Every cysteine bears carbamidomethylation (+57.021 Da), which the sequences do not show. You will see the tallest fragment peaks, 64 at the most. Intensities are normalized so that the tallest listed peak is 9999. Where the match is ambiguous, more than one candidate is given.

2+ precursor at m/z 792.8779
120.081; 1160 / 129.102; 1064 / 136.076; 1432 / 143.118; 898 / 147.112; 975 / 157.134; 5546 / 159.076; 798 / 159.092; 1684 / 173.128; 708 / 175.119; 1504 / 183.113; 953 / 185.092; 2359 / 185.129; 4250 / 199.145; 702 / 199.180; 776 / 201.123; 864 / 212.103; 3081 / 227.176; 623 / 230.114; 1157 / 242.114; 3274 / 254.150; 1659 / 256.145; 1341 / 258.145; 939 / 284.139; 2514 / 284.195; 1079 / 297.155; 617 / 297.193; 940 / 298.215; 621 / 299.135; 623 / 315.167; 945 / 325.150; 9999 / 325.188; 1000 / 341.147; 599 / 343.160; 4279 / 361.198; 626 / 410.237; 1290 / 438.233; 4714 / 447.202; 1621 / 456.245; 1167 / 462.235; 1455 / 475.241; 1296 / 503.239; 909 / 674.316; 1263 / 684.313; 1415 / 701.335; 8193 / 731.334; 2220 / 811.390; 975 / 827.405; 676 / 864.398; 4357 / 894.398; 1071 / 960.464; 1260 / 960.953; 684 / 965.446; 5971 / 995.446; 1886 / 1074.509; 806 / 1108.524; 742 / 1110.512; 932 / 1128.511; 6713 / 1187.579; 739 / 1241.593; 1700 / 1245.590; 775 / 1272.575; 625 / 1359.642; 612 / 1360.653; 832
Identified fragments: 175.119 is y1, 361.198 is y2, 475.241 is y3, 701.335 is y5, 864.398 is y6, 965.446 is y7, 1128.511 is y8, 1241.593 is y9, 1110.512 is b10, 684.313 is y5-NH3, 212.103 is int AGT-H2O, 230.114 is int AGT, 341.147 is int PEN, 136.076 is imm. Y, 159.092 is imm. W
Top hit: [Carbamyl]-AAGTLYTYPENWR (70%)

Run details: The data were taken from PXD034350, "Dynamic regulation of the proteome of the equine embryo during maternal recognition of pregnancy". The biological source of the sample is Equus caballus. The study examines how the proteome and transcriptome of the equine embryo change during maternal recognition of pregnancy. Embryos were collected by uterine flushing from mares on days 10 to 13 after ovulation, and proteins were compared mainly between small (≤5 mm) and large (≥7 mm) embryos. Conditions of this sample: material: embryo (conceptus). The proteins were cleaved with trypsin. Instrument: Q Exactive HF; fragmentation: HCD.